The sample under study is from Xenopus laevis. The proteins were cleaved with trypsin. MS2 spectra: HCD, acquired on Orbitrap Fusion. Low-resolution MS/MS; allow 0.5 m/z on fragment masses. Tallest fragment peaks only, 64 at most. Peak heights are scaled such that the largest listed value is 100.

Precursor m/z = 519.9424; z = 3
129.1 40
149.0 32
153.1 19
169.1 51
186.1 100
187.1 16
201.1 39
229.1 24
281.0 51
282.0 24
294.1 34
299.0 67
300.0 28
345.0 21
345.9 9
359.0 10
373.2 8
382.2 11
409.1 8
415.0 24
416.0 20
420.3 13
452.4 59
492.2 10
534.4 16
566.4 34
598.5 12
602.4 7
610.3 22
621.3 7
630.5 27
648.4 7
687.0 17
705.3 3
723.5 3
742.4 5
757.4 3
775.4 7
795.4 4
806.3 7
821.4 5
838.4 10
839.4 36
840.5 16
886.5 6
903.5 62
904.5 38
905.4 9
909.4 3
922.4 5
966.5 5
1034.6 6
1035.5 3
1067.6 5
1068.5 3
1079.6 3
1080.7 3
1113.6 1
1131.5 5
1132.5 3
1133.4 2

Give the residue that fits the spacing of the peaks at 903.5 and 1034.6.
The peaks are 131.1 apart, matching methionine (M) with residue mass 131.0.

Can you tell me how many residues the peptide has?
Its length is 15 residues.

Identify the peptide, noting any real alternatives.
{"GQIGAPMPGKVIDM[Oxidation]K": "99%"}

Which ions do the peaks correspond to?
129.1 [y1-H2O], 169.1 [b2-NH3], 186.1 [b2], 294.1 [y2], 299.0 [b3], 409.1 [y3], 452.4 [y8++], 566.4 [y10++], 621.3 [y5], 630.5 [y12++], 687.0 [y13++], 806.3 [y7], 886.5 [y8-NH3], 903.5 [y8], 904.5 [y8 13C], 1034.6 [y9], 1035.5 [y9 13C], 1113.6 [y10-H2O], 1131.5 [y10], 1132.5 [y10 13C]

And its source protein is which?
Pyruvate carboxylase (LOC108715122, A0A1L8GCZ4), residues 1109 to 1123.

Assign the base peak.
The ion b2 gives the peak at m/z 186.1; it corresponds to the first 2 residues (GQ), charge 1+.

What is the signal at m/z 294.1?
What appears at m/z 294.1 is y2, namely the last 2 residues (MK), charge 1+.

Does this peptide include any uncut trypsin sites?
The enzyme failed to cut after K10, giving a count of 1.